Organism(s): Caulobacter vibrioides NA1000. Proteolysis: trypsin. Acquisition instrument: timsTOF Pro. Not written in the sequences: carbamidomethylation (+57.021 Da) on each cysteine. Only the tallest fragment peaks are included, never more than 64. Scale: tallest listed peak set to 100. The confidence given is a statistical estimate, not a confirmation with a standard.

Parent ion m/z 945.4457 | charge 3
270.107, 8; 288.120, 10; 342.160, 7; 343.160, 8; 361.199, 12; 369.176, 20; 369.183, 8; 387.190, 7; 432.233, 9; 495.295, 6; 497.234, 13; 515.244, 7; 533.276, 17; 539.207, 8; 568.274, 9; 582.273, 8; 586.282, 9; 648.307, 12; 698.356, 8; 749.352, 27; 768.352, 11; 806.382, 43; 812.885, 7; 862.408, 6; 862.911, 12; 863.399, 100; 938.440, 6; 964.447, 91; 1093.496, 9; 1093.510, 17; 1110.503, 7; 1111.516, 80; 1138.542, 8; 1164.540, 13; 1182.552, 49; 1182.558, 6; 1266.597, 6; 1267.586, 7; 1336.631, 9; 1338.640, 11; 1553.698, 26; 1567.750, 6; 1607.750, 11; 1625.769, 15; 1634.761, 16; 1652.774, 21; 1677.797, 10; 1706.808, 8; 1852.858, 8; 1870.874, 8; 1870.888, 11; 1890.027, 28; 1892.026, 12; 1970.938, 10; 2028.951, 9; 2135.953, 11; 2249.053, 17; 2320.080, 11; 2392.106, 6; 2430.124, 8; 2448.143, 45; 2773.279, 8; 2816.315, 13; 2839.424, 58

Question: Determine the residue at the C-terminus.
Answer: Arginine (R)

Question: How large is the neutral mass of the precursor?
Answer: Result 2833.315 Da; calc: (m/z − 1.00728) × 3.

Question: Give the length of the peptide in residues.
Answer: The peptide is 28 residues long.

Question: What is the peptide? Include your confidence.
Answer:
#1 GETVGAALTSHEDLDGVAFTGGTDTAWR [0.99]

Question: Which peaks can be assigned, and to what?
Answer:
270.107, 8 b3-H2O; 288.120, 10 b3; 342.160, 7 n/a; 343.160, 8 internal DGVA; 361.199, 12 y2; 369.176, 20 b4-H2O; 369.183, 8 n/a; 387.190, 7 b4; 432.233, 9 y3; 495.295, 6 n/a; 497.234, 13 b6-H2O; 515.244, 7 b6; 533.276, 17 y4; 539.207, 8 n/a; 568.274, 9 b7-H2O; 582.273, 8 n/a; 586.282, 9 b7; 648.307, 12 y5; 698.356, 8 n/a; 749.352, 27 y6; 768.352, 11 b16-H2O 2+; 806.382, 43 y7; 812.885, 7 n/a; 862.408, 6 b18 2+; 862.911, 12 b18 2+ 13C; 863.399, 100 y8; 938.440, 6 n/a; 964.447, 91 y9; 1093.496, 9 n/a; 1093.510, 17 y10-H2O; 1110.503, 7 n/a; 1111.516, 80 y10; 1138.542, 8 n/a; 1164.540, 13 y11-H2O; 1182.552, 49 y11; 1182.558, 6 n/a; 1266.597, 6 n/a; 1267.586, 7 n/a; 1336.631, 9 n/a; 1338.640, 11 y13; 1553.698, 26 b16; 1567.750, 6 n/a; 1607.750, 11 n/a; 1625.769, 15 n/a; 1634.761, 16 b17-H2O; 1652.774, 21 b17; 1677.797, 10 n/a; 1706.808, 8 n/a; 1852.858, 8 b19-H2O; 1870.874, 8 n/a; 1870.888, 11 b19; 1890.027, 28 n/a; 1892.026, 12 n/a; 1970.938, 10 n/a; 2028.951, 9 b21; 2135.953, 11 y20; 2249.053, 17 y21; 2320.080, 11 y22; 2392.106, 6 n/a; 2430.124, 8 y24-H2O; 2448.143, 45 y24; 2773.279, 8 n/a; 2816.315, 13 n/a; 2839.424, 58 n/a

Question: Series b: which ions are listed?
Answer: b3, b4, b6, b7, b16, b17, b18, b19 and b21.

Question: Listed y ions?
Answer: y2, y3, y4, y5, y6, y7, y8, y9, y10, y11, y13, y20, y21, y22 and y24.